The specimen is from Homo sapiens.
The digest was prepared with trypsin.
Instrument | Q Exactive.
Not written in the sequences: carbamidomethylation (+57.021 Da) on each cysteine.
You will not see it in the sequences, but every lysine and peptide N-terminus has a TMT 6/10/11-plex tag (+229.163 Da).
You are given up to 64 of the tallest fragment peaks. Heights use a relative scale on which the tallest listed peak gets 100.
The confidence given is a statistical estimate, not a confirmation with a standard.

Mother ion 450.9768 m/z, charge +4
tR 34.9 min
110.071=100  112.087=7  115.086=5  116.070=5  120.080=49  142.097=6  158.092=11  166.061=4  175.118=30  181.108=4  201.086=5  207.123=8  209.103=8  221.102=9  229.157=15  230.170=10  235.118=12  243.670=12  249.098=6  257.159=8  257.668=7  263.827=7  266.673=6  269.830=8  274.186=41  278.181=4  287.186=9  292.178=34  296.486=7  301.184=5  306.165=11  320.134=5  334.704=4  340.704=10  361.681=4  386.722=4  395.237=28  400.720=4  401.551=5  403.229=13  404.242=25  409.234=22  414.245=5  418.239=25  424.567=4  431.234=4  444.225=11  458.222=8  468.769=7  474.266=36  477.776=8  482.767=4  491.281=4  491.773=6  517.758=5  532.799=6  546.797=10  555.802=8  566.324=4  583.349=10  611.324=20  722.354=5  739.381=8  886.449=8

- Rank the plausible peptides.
  ARGS(+79.97)PHFQHAEVR
Confidence: 99%
Alternatives: none close

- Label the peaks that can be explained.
  110.071 imm H | 112.087 imm R-NH3 | 120.080 imm F | 158.092 y1-NH3 | 175.118 y1 | 181.108 internal HA-CO | 201.086 internal AE | 207.123 internal PH-CO | 209.103 internal HA | 229.157 b2 2+ | 230.170 whole tag | 235.118 internal PH | 257.159 y2-NH3 | 257.668 b3 2+ | 274.186 y2 | 292.178 b4-H3PO4 2+ | 306.165 y5 2+ | 340.704 b5-H3PO4 2+ | 361.681 y6-NH3 2+ | 403.229 y3 | 409.234 b6-H3PO4 2+ | 458.222 b6 2+ | 474.266 y4 | 482.767 b7-H3PO4 2+ | 546.797 b8-H3PO4 2+ | 583.349 b4-H3PO4 | 611.324 y5 | 722.354 y6-NH3 | 739.381 y6 | 886.449 y7

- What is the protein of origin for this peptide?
  Angiomotin-like protein 2 (AMOTL2, Q9Y2J4), residues 233 to 245.

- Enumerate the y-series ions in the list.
  y1, y2, y3, y4, y5, y6 and y7.